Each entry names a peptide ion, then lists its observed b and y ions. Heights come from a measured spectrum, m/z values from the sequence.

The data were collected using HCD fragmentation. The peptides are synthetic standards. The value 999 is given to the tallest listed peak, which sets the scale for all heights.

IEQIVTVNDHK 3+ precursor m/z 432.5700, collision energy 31
147.113 357 y1+
243.134 294 b2+
284.172 515 y2+
306.659 45 y5++
357.182 118 y6++
371.193 603 b3+
399.199 76 y3+
406.717 122 y7++
484.277 223 b4+
513.242 485 y4+
591.809 47 y10++
612.310 376 y5+
713.358 999 y6+
812.426 553 y7+
925.510 187 y8+

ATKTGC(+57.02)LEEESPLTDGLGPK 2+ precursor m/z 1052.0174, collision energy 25
301.187 616 y3+
402.235 356 b4+
471.293 999 y5+
861.413 310 b8+
897.504 927 y9+
965.975 764 y18++
984.536 780 y10+
990.456 418 b9+
1113.579 374 y11+
1119.499 441 b10+
1206.531 561 b11+
1242.621 719 y12+
1371.664 379 y13+
1632.742 602 b15+
1802.848 434 y17+

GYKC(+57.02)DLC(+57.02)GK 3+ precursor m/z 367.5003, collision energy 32
147.113 286 y1+
182.586 19 y3++
204.134 584 y2+
221.092 41 b2+
296.642 8 y5++
312.626 7 b5++
349.187 26 b3+
364.165 999 y3+
376.657 12 y6++
440.704 162 y7++
477.249 218 y4+
509.218 90 b4+
592.276 158 y5+
624.245 143 b5+
737.329 8 b6+
752.307 319 y6+
880.402 15 y7+

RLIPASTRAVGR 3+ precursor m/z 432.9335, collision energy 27
175.119 253 y1+
201.627 16 y4++
232.140 116 y2+
240.668 92 b4++
270.192 61 b2+
279.677 19 y5++
319.703 19 b6++
330.201 116 y6++
331.209 131 y3+
373.717 20 y7++
383.277 674 b3+
402.246 433 y4+
409.236 30 y8++
448.277 270 b8++
457.762 761 y9++
483.796 61 b9++
514.304 371 y10++
533.330 176 b10++
551.366 313 b5+
561.841 341 b11++
570.846 999 y11++
638.398 94 b6+
914.517 49 y9+

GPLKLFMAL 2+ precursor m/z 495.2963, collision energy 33
132.102 999 y1+
155.081 233 b2+
203.139 657 y2+
268.166 156 b3+
328.710 18 b6++
334.180 32 y3+
394.230 26 b7++
396.261 157 b4+
466.786 20 y8++
481.248 13 y4+
509.345 152 b5+
656.413 464 b6+
722.427 105 y6+
787.453 595 b7+
835.511 76 y7+
858.491 360 b8+

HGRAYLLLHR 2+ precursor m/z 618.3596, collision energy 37
175.119 999 y1+
195.088 169 b2+
312.178 100 y2+
349.690 70 b6++
351.189 114 b3+
406.232 125 b7++
422.226 36 b4+
425.262 47 y3+
462.774 68 b8++
521.319 75 y8++
531.304 71 b9++
538.346 91 y4+
549.830 151 y9++
585.289 43 b5+
651.430 80 y5+
698.373 119 b6+
811.457 285 b7+
814.493 133 y6+
885.531 274 y7+
924.541 415 b8+
1061.600 180 b9+

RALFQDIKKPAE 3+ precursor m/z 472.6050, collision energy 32
148.060 416 y1+
219.098 105 y2+
228.146 90 b2+
244.653 38 b4++
286.674 65 y5++
308.682 84 b5++
316.150 668 y3+
341.230 999 b3+
343.216 762 y6++
366.195 42 b6++
400.729 53 y7++
422.737 4 b7++
444.245 365 y4+
464.759 24 y8++
486.785 3 b8++
488.298 753 b4+
538.293 13 y9++
550.832 72 b9++
572.340 413 y5+
594.835 4 y10++
599.359 28 b10++
616.357 111 b5+
630.353 8 y11++
634.877 67 b11++
685.424 64 y6+
731.383 704 b6+
800.451 88 y7+
844.468 74 b7+
928.510 10 y8+
972.562 51 b8+
1075.578 3 y9+
1100.657 8 b9+

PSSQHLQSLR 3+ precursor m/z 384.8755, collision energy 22
175.119 25 y1+
185.092 46 b2+
252.150 4 y4++
269.124 122 b5++
288.203 9 y2+
308.692 58 y5++
325.666 85 b6++
375.235 98 y3+
377.222 88 y6++
389.696 44 b7++
400.183 24 b4+
441.251 22 y7++
484.767 289 y8++
503.294 221 y4+
528.283 999 y9++
537.242 115 b5+
616.378 97 y5+
650.326 7 b6+
753.437 36 y6+
881.495 3 y7+

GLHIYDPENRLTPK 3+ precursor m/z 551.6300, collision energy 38
147.113 199 y1+
171.113 43 b2+
173.110 9 y3++
244.166 682 y2+
308.172 999 b3+
345.213 54 y3+
364.724 95 y6++
398.703 17 b7++
421.256 183 b4+
429.246 17 y7++
477.772 731 y8++
535.285 47 y9++
584.319 53 b5+
598.296 103 b10++
616.817 80 y10++
654.838 19 b11++
673.359 59 y11++
699.346 144 b6+
705.362 33 b12++
728.441 91 y6+
857.484 87 y7+
954.537 297 y8+
1069.564 58 y9+
1232.627 44 y10+

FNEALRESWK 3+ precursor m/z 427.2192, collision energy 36
147.113 999 y1+
262.119 191 b2+
333.192 275 y2+
353.188 106 y5++
409.730 285 y6++
420.224 173 y3+
445.248 292 y7++
509.769 234 y8++
549.267 205 y4+
566.791 155 y9++
705.368 268 y5+
818.452 299 y6+
889.489 640 y7+
1018.532 75 y8+

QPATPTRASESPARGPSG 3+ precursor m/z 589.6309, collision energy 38
226.119 42 b2+
260.124 58 y3+
317.146 51 y4+
321.172 108 y7++
473.247 33 y5+
544.284 91 y6+
586.294 48 y12++
596.304 28 b6+
636.818 65 y13++
641.337 290 y7+
647.823 37 b13++
685.345 999 y14++
728.369 241 y8+
735.868 155 y15++
771.387 569 y16++
819.913 74 y17++
857.411 77 y9+
944.443 75 y10+
1015.480 100 y11+

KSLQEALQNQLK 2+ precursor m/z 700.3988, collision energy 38
147.113 972 y1+
216.134 386 b2+
260.197 674 y2+
329.182 139 b6++
329.218 271 b3+
388.255 164 y3+
457.277 148 b4+
502.298 999 y4+
506.775 225 b9++
570.804 127 b10++
586.320 328 b5+
630.357 611 y5+
657.357 722 b6+
743.441 611 y6+
770.441 763 b7+
814.478 812 y7+
898.499 543 b8+
943.521 727 y8+
1012.542 388 b9+
1071.579 303 y9+
1140.601 205 b10+
1184.663 220 y10+
1253.685 98 b11+
1271.695 462 y11+

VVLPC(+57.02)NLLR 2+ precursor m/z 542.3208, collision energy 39
175.119 137 y1+
199.144 567 b2+
288.203 29 y2+
312.228 13 b3+
338.184 8 y5++
386.710 414 y6++
401.287 28 y3+
443.252 17 y7++
515.330 133 y4+
675.361 305 y5+
772.413 999 y6+
885.497 294 y7+
984.566 31 y8+

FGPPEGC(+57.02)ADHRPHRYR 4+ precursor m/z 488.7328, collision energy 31
175.119 137 y1+
205.097 108 b2+
338.182 27 y2+
341.190 837 y7+++
475.562 110 y11+++
511.281 688 y7++
518.576 134 y12+++
538.916 26 b14+++
550.927 999 y13+++
583.278 285 y14+++
593.271 60 b15+++
602.285 132 y15+++
712.839 173 y11++
728.395 44 y5+
777.361 150 y12++
825.887 212 y13++